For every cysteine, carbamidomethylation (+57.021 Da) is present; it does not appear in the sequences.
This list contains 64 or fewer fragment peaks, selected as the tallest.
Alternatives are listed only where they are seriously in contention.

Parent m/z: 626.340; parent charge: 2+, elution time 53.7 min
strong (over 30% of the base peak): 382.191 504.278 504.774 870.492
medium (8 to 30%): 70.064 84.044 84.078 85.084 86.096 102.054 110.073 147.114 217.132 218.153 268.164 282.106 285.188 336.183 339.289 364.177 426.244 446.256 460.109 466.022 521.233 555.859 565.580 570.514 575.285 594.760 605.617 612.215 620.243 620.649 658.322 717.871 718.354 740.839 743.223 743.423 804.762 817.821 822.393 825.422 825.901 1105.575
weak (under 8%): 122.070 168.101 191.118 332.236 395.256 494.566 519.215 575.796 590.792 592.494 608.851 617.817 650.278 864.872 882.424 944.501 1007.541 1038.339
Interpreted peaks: {"147.11": "y1 +K", "218.15": "y2 +A", "446.26": "y4 +DL", "870.49": "y8", "1007.54": "y9 +H", "504.28": "y9(2+)", "382.19": "b3 +MIH", "1105.58": "b10", "364.18": "b3-H2O", "617.82": "prec-NH3(2+)", "70.06": "immonium P", "86.10": "immonium L/I", "110.07": "immonium H"}
Ranked matches:
1. MIHPIVDDLAK: secure
Theoretical neutral mass: 1250.6693 Da
Intensity explained: 38%
Cleavages seen: 5 of 10
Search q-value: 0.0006
Neutral mass: 1250.665 Da

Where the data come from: The analysed material came from Morus alba. Recorded for this sample: material: suspension culture cells; extract: total protein, phenol extraction, tryptic digest. Proteins were proteolysed with trypsin. For these measurements the instrument was 6550 iFunnel Q-TOF LC/MS and fragmentation was done by CID.